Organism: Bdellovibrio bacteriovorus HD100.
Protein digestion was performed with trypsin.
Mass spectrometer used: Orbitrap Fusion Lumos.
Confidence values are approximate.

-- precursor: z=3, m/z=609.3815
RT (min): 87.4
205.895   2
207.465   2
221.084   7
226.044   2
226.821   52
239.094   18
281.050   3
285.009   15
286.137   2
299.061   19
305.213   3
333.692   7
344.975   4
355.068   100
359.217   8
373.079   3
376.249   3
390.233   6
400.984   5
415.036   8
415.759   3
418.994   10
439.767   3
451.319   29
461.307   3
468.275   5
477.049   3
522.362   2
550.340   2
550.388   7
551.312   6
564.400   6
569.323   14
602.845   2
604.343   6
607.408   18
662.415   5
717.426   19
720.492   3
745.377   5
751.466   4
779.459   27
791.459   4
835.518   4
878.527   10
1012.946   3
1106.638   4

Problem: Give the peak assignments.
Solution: 286.137: int(DLG), 305.213: tag ion, 451.319: y1+, 468.275: b1+, 550.388: y2+, 551.312: b2-H2O+, 569.323: b2+, 607.408: y3+, 720.492: y4+, 751.466: a4+, 779.459: b4+, 835.518: y5+, 878.527: b5+, 1106.638: b7+

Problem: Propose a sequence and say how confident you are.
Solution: [TMTpro]-YTPLVLDLGVK[TMTpro] [0.99]

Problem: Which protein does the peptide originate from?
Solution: Iron-regulated protein frpA (frpA, Q6MNW7), residues 379 to 389.